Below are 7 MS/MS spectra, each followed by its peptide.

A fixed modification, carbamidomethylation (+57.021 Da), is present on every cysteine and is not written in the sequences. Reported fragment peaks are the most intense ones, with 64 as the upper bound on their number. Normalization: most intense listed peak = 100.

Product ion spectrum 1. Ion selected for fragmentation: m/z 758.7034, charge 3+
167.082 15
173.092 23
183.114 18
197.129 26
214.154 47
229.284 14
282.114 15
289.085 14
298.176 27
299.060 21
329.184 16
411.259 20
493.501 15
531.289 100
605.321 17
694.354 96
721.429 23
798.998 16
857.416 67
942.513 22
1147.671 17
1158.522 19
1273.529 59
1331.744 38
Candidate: QIPSILSYVDGDEYYGQQAK (confidence 90%)
Order not shown by the fragments: Q1-V9, G11-E13, G16-K20
Peak labels: y5 531.29, y6 694.35, y7 857.42, y10 1158.52, y11 1273.53, y3-17 329.18, b7-18 721.43, a2 214.15, internal-IPS 298.18, internal-IPSI 411.26

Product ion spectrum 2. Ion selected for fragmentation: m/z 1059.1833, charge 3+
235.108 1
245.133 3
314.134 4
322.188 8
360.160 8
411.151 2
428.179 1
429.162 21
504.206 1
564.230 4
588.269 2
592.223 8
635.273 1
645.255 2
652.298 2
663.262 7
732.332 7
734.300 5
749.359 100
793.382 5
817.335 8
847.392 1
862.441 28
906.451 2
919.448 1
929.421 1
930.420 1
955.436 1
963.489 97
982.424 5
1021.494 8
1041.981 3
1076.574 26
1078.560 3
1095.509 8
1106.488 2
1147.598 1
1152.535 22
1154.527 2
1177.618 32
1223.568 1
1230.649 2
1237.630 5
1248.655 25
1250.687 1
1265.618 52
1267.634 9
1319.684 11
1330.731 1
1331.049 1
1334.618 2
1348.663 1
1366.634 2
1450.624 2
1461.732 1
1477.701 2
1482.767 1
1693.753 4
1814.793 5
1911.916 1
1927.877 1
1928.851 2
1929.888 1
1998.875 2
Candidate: LMDIDQEHLGIPDTDYAATITLPSNEFR (confidence 99%)
Order not shown by the fragments: L1-M2, I4-D5, Q6-H8, P12-D13, T14-D15, S24-E26, F27-R28
Peak labels: y2 322.19, y5 652.30, y6 749.36, y7 862.44, y8 963.49, y9 1076.57, y10 1177.62, y11 1248.66, y12 1319.68, y13 1482.77, b2 245.13, b3 360.16, b5 588.27, b8 982.42, b9 1095.51, b10 1152.54, b11 1265.62, b13 1477.70, b15 1693.75, b15^2+ 847.39, b17 1927.88, y5-17 635.27, y6-17 732.33, y11-18 1230.65, b17-18^2+ 955.44, b19-17^2+ 1041.98, a11 1237.63, internal-YA 235.11, internal-PDT 314.13, internal-PSNE 428.18, internal-PDTD 429.16, internal-PDTDY 592.22, internal-PDTDYA 663.26

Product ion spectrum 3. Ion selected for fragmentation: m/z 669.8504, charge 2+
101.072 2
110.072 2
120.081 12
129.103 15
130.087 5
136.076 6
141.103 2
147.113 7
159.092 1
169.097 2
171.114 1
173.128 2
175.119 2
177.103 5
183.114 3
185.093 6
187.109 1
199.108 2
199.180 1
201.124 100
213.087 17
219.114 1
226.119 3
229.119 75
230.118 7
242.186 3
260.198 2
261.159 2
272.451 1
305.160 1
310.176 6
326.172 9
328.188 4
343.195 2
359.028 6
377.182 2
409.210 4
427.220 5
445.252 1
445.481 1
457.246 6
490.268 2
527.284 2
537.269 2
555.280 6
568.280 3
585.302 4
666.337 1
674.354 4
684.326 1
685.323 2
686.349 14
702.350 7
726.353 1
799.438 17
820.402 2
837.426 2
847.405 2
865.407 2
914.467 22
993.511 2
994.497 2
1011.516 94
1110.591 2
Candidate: DLVPDLTQFYK (confidence 99%)
Protein match: Succinate dehydrogenase [ubiquinone] iron-sulfur subunit, mitochondrial (BJF96_g4755, A0A2J8FQC2); Location: 141-151; Order not shown by the fragments: D1-L2
Peak labels: y1 147.11, y2 310.18, y3 457.25, y4 585.30, y5 686.35, y6 799.44, y7 914.47, y8 1011.52, y9 1110.59, b2 229.12, b3 328.19, y1-18 129.10, y1-17 130.09, y4-17 568.28, y8-18 993.51, y8-17 994.50, a2 201.12, internal-PD-28 185.09, internal-PD 213.09, internal-PDL 326.17, internal-LTQ 343.20, internal-TQF 377.18, internal-PDLT 427.22, internal-LTQF 490.27, internal-PDLTQ 555.28, internal-PDLTQF 702.35, imm Q 101.07, imm F 120.08, imm Y 136.08

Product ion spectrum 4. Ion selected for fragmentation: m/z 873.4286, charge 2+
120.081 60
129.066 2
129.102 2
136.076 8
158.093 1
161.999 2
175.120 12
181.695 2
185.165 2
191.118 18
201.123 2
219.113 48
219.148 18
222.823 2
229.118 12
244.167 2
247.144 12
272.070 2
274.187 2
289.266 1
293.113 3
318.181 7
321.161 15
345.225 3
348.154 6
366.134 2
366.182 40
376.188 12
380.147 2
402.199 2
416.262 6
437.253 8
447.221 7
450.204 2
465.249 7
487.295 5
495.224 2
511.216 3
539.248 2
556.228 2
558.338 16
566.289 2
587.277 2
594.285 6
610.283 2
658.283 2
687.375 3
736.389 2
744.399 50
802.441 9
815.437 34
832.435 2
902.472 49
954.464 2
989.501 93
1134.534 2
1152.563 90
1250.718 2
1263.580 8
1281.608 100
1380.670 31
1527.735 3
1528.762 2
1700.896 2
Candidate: FAFVEYSSAGEAAAAVR (confidence 99%)
Protein match: Eukaryotic translation initiation factor 3 subunit B (PRT1, A0A2J8DTU9); Location: 92-108; Order not shown by the fragments: F1-A2
Peak labels: y1 175.12, y2 274.19, y3 345.23, y4 416.26, y5 487.30, y6 558.34, y7 687.38, y8 744.40, y9 815.44, y10 902.47, y11 989.50, y12 1152.56, y13 1281.61, y14 1380.67, y15 1527.74, b2 219.11, b3 366.18, b4 465.25, b5 594.29, y1-17 158.09, y13-18 1263.58, a2 191.12, a4 437.25, internal-AG 129.07, internal-VE-28 201.12, internal-FV-28 219.15, internal-VE 229.12, internal-FV 247.14, internal-EY 293.11, internal-AFV 318.18, internal-FVE 376.19, internal-EYS 380.15, internal-AFVE 447.22, internal-FVEY 539.25, imm F 120.08, imm Y 136.08

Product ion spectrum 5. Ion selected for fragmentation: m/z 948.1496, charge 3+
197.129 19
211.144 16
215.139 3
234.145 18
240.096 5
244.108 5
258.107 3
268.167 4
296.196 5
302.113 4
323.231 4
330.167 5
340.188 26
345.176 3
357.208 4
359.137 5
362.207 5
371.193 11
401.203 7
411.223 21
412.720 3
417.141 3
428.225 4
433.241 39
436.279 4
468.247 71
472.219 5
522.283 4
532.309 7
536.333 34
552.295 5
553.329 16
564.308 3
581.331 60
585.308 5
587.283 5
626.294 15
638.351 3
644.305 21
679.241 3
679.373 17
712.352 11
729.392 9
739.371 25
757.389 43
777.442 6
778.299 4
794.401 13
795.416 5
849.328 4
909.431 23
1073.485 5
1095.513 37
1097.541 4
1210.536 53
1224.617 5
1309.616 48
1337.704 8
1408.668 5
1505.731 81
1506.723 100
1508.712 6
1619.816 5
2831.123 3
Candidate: ATLDWGIPLEQLPVVDWDDFVAQSK (confidence 99%)
Order not shown by the fragments: A1-D4, P8-Q11, S24-K25
Peak labels: y2 234.15, y3 362.21, y4 433.24, y5 532.31, y6 679.37, y6^2+ 340.19, y7 794.40, y8 909.43, y9 1095.51, y10 1210.54, y11 1309.62, y12 1408.67, y13 1505.73, b4 401.20, b5 587.28, b6 644.31, b7 757.39, b11 1224.62, b12 1337.70, y3-17 345.18, b3-18 268.17, b6-18 626.29, b7-18 739.37, a7 729.39, internal-PV 197.13, internal-IP 211.14, internal-TL 215.14, internal-EQ-18 240.10, internal-WG 244.11, internal-EQ 258.11, internal-PVV 296.20, internal-DW 302.11, internal-TLD 330.17, internal-DWG 359.14, internal-LEQ 371.19, internal-PVVD 411.22, internal-DWD 417.14, internal-PLEQ 468.25, internal-LDWG 472.22, internal-PLEQL 581.33, y13 M+1 1506.72

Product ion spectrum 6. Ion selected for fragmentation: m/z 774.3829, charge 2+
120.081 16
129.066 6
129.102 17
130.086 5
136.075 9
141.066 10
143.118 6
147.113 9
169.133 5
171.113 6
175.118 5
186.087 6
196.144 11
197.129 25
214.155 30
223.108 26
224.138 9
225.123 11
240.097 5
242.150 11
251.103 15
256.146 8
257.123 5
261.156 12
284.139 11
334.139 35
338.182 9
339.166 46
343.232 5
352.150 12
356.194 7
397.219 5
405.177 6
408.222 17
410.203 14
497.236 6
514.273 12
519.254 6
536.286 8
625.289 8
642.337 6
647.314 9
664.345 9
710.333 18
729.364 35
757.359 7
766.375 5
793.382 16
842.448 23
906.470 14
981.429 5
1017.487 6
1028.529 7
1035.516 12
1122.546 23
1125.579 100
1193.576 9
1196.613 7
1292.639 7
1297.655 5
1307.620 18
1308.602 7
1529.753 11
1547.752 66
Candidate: SYTAPWLSQGPGQR (confidence 99%)
Order not shown by the fragments: S1-Y2, G10-Q13
Peak labels: y1 175.12, y5 514.27, y6 642.34, y7 729.36, y8 842.45, y9 1028.53, y10 1125.58, y11 1196.61, y12 1297.66, b2 251.10, b3 352.15, b3-18 334.14, b4-18 405.18, a2 223.11, prec 1547.75, imm Y 136.08

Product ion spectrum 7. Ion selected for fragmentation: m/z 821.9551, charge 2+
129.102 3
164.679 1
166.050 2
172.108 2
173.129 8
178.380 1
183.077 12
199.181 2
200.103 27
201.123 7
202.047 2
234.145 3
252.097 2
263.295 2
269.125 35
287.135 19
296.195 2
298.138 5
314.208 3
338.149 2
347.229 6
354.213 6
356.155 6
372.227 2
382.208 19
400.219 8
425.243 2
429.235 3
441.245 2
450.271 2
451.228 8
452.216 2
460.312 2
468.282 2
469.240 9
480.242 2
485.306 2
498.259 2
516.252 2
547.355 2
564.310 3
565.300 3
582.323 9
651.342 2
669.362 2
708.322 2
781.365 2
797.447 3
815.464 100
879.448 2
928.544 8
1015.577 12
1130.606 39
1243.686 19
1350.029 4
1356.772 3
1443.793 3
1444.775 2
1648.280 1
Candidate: AQSLIDSLPGNSLLSK (confidence 99%)
Protein match: ATP synthase subunit 4 (BJF96_g2123, A0A2J8DAR9); Location: 48-63; Order not shown by the fragments: A1-Q2, P9-S12, S15-K16
Peak labels: y2 234.15, y3 347.23, y4 460.31, y8 815.46, y9 928.54, y10 1015.58, y11 1130.61, y12 1243.69, y13 1356.77, y14 1443.79, b2 200.10, b3 287.14, b4 400.22, y1-18 129.10, y8-18 797.45, b2-17 183.08, b3-18 269.13, b4-18 382.21, a2 172.11, a4 372.23, internal-SL-28 173.13, internal-SL 201.12, internal-SLI-18 296.20, internal-SLI 314.21, internal-PGNS 356.16, internal-SLID 429.24, internal-PGNSL 469.24, internal-PGNSLL 582.32

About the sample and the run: Sample origin: Verticillium dahliae JR2. Proteolytic enzyme: trypsin. The measurements were made on Q Exactive HF. Where isotope peaks gave a fragment's charge, it was converted to its singly charged m/z.